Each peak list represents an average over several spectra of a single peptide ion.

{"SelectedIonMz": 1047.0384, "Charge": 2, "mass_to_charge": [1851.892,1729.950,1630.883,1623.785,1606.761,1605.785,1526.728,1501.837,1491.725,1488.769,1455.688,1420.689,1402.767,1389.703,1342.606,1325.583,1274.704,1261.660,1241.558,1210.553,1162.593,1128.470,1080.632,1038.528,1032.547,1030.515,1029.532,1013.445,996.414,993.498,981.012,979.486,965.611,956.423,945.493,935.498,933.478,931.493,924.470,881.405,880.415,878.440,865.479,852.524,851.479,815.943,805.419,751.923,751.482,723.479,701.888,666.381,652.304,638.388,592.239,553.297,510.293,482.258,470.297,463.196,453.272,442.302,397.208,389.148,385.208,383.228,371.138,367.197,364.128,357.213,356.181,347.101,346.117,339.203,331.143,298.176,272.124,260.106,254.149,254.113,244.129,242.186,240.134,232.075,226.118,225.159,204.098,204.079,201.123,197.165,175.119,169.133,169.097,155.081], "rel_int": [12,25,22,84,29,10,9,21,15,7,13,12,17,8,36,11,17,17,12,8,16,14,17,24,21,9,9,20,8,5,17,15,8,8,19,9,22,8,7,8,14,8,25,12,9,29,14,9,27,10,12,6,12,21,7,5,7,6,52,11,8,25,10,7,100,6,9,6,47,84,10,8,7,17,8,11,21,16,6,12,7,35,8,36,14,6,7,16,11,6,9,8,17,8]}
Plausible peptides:
#1 LKDLPAITLDGHQVEVC[+57.0215]AN [0.99]
Modified residues: carbamidomethylation on C17; Elemental formula: C90H149N25O30S; Share of listed intensity explained: 64%; Backbone bonds with an ion: 17 of 18; Residues the ladder does not order: L1-K2
Fragment ions: 169.097 is internal PA; 204.079 is internal C[+57.0215]A-CO; 204.098 is y2; 225.159 is b2-NH3; 232.075 is internal C[+57.0215]A; 242.186 is b2; 244.129 is internal KD; 260.106 is internal VC[+57.0215]; 331.143 is internal VC[+57.0215]A; 339.203 is b3-H2O; 346.117 is y3-H2O; 347.101 is y3-NH3; 357.213 is b3; 364.128 is y3; 371.138 is internal EVC[+57.0215]-H2O; 383.228 is internal PAIT; 389.148 is internal EVC[+57.0215]; 397.208 is internal DLPA; 442.302 is a4; 453.272 is b4-NH3; 463.196 is y4; 470.297 is b4; 592.239 is y5; 638.388 is b6; 701.888 is b13 2+; 815.943 is b15 2+; 852.524 is b8; 865.479 is b16 2+; 945.493 is b17 2+; 956.423 is y8; 965.611 is b9; 981.012 is b18 2+; 996.414 is y9-NH3; 1013.445 is y9; 1038.528 is precursor-NH3 2+; 1080.632 is b10; 1128.470 is y10; 1241.558 is y11; 1274.704 is b12; 1325.583 is y12-NH3; 1342.606 is y12; 1402.767 is b13; 1455.688 is y13; 1501.837 is b14; 1526.728 is y14; 1606.761 is y15-NH3; 1623.785 is y15; 1630.883 is b15; 1729.950 is b16; 1851.892 is y17

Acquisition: The sample analysed here came from Escherichia coli. Frag. method: HCD.